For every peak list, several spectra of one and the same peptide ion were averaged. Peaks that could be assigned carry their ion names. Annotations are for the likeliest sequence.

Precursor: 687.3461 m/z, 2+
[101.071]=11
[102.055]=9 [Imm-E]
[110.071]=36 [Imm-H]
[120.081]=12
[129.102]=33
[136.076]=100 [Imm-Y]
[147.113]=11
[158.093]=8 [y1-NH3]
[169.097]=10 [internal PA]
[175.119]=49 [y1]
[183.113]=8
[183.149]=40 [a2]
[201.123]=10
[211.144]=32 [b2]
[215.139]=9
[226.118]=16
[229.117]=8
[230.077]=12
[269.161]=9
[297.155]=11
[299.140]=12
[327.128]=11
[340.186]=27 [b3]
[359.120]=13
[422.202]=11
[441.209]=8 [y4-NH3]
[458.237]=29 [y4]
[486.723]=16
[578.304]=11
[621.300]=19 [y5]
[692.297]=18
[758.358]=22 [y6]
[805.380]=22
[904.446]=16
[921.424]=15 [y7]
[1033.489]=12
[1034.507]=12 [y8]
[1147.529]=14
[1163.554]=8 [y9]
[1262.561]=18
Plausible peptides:
- PLELYHYPADR: 0.99
Formula: C64H92N16O18
Calculated monoisotopic mass: 1372.6776 Da
Protein match: Maltose/maltodextrin import ATP-binding protein MalK (malK, P68187)
Position in protein: 218-228
Protein's organism: Escherichia coli
Order taken from the database: P1-L2, P8-D10

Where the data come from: The specimen is from Escherichia coli. The technique used to fragment the peptides was HCD.